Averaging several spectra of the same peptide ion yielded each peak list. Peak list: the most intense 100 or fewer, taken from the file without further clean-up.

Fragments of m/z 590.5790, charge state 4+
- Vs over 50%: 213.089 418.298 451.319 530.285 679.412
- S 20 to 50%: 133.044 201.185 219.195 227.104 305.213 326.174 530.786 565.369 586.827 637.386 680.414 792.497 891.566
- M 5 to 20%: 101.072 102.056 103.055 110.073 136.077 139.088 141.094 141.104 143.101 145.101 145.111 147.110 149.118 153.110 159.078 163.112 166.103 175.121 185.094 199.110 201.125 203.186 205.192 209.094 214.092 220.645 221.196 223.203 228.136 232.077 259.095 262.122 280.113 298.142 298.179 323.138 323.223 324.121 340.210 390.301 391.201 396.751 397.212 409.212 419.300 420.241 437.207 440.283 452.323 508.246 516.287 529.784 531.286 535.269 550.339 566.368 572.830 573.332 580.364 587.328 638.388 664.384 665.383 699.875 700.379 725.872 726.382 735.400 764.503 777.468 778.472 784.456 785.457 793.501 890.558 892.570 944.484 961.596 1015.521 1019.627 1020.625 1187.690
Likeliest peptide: (itraq8)-LFNLVQPDIAC(cam)FGEK(itraq8)
Estimated confidence: very high, 99%
Molecular formula: C94[13C]14H171N25[15N]2O29S
Explained intensity: 42%
Protein: Pantothenate synthetase (panC, P31663)
Species: Escherichia coli
Residues the ladder does not order: P7-I9
Interpreted peaks:
  679.412 b3+
  418.298 b1+
  451.319 y1+
  792.497 b4+
  637.386 y3+
  680.414 b3+ M+1
  565.369 b2+
  326.174 int(PDI)
  133.044 imm C(cam)
  305.213 tag ion
  891.566 b5+
  101.072 imm Q
  793.501 b4+ M+1
  784.456 y4+
  1019.627 b6+
  580.364 y2+
  102.056 imm E
  638.388 y3+ M+1
  764.503 a4+
  397.212 int(PDIA)
  944.484 y5+
  419.300 b1+ M+1
  892.570 b5+ M+1
  452.323 y1+ M+1
  1020.625 b6+ M+1
  1015.521 y6+
  566.368 b2+ M+1
  726.382 y10-H2O++ M+1
  785.457 y4+ M+1
  390.301 a1+
  725.872 y10-H2O++

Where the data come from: The analysed material came from Escherichia coli. Fragmentation mode: HCD.